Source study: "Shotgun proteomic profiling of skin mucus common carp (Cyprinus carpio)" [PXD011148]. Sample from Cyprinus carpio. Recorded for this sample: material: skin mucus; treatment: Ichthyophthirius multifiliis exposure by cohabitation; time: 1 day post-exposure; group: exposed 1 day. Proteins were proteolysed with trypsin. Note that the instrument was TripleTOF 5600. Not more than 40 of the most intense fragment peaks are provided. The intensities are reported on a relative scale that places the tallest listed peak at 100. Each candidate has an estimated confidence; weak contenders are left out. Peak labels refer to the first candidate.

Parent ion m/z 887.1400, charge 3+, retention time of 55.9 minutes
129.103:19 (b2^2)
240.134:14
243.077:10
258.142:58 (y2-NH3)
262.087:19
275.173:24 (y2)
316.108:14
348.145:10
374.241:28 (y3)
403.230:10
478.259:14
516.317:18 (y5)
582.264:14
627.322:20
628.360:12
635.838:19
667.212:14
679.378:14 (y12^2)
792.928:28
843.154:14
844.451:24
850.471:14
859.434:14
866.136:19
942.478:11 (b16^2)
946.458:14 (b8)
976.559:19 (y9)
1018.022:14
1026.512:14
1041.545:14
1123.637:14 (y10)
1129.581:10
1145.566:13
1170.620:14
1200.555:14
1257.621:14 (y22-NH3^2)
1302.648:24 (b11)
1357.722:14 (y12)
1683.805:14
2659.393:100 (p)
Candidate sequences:
1) KKM(ox)NELGEEVKPHFEAIFAAVQK (probable, 90%)
Modifications: oxidation on M3
Calculated monoisotopic mass: 2658.3840 Da
Mass error: +5.3 ppm
Backbone bonds with an ion: 9 of 22
Neutral mass: 2658.398 Da
Order not fixed by the main ion series: M3-E8, E9-K11, P12-H13, E15-A16, I17-F18, Q22-K23